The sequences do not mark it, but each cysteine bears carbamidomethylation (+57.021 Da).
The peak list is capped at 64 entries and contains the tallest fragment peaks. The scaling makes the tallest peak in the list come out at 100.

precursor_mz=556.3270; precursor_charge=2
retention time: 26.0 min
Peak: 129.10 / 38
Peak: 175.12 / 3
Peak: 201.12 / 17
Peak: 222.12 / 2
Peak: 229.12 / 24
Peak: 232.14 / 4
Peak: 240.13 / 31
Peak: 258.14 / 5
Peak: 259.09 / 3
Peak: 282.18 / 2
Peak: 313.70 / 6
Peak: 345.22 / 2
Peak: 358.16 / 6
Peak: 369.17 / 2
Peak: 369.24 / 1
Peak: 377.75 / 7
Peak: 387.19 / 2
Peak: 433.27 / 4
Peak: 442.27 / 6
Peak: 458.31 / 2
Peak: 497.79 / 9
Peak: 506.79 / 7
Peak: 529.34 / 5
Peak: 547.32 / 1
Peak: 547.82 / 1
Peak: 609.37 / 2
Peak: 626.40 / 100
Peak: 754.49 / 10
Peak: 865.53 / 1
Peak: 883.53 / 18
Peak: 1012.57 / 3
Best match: VEEKPALIGR - confident, 99%
Molecular formula: C49H86N14O15
Monoisotopic mass: 1110.6397 Da
Precursor mass error: -0.2 ppm
Explained intensity: 88%
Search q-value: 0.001
Taxon: Caenorhabditis elegans
Precursor neutral mass: 1110.639 Da
Termini: one end was not made by the enzyme
Stretches of unproven order: none
Peak identities:
Peak: 129.10 / 38 "unknown"
Peak: 175.12 / 3 "y1"
Peak: 201.12 / 17 "a2"
Peak: 222.12 / 2 "unknown"
Peak: 229.12 / 24 "b2"
Peak: 232.14 / 4 "y2"
Peak: 240.13 / 31 "internal EK-18"
Peak: 258.14 / 5 "internal EK"
Peak: 259.09 / 3 "internal EE"
Peak: 282.18 / 2 "internal PAL"
Peak: 313.70 / 6 "y6(2+)"
Peak: 345.22 / 2 "y3"
Peak: 358.16 / 6 "b3"
Peak: 369.17 / 2 "internal EEK-18"
Peak: 369.24 / 1 "y7-17(2+)"
Peak: 377.75 / 7 "y7(2+)"
Peak: 387.19 / 2 "internal EEK"
Peak: 433.27 / 4 "y8-18(2+)"
Peak: 442.27 / 6 "y8(2+)"
Peak: 458.31 / 2 "y4"
Peak: 497.79 / 9 "y9-18(2+)"
Peak: 506.79 / 7 "y9(2+)"
Peak: 529.34 / 5 "y5"
Peak: 547.32 / 1 "parent-18(2+)"
Peak: 547.82 / 1 "parent-18(2+) 13C"
Peak: 609.37 / 2 "y6-17"
Peak: 626.40 / 100 "y6"
Peak: 754.49 / 10 "y7"
Peak: 865.53 / 1 "y8-18"
Peak: 883.53 / 18 "y8"
Peak: 1012.57 / 3 "y9"

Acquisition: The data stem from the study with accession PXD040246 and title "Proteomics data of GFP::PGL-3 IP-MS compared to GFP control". The sample was prepared from Caenorhabditis elegans. The sample: material: embryos; treatment: heat stress (26 °C); extract: GFP-Trap immunoprecipitation. Cleavage enzyme: trypsin. MS instrument: Orbitrap Exploris 480 | fragmentation: HCD.